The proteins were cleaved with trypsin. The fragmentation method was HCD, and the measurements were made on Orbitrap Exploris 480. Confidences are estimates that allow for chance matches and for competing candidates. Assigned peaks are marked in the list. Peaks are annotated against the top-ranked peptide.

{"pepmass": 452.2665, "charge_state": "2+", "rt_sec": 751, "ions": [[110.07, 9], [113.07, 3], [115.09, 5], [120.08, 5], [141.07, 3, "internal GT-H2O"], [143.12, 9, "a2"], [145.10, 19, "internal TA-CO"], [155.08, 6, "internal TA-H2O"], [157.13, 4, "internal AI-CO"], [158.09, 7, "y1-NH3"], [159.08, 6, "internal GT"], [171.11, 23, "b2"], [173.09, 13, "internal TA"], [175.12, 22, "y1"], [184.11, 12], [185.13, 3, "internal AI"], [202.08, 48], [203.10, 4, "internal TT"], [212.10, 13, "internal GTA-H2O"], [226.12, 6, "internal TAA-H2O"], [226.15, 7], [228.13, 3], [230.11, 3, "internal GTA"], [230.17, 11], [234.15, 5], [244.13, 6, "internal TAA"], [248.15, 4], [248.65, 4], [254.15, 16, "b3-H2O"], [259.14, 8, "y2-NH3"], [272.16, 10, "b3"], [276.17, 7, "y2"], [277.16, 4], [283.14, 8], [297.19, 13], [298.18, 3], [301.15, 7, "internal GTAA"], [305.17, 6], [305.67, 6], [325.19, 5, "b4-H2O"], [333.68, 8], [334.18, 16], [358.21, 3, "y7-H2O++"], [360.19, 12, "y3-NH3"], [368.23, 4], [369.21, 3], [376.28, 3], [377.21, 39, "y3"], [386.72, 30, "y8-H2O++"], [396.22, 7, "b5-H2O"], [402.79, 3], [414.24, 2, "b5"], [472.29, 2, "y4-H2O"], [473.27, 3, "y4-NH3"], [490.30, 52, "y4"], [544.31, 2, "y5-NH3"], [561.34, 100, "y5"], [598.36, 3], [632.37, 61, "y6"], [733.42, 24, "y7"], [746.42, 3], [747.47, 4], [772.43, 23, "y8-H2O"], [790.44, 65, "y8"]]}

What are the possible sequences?
LGTAAITTR (0.99)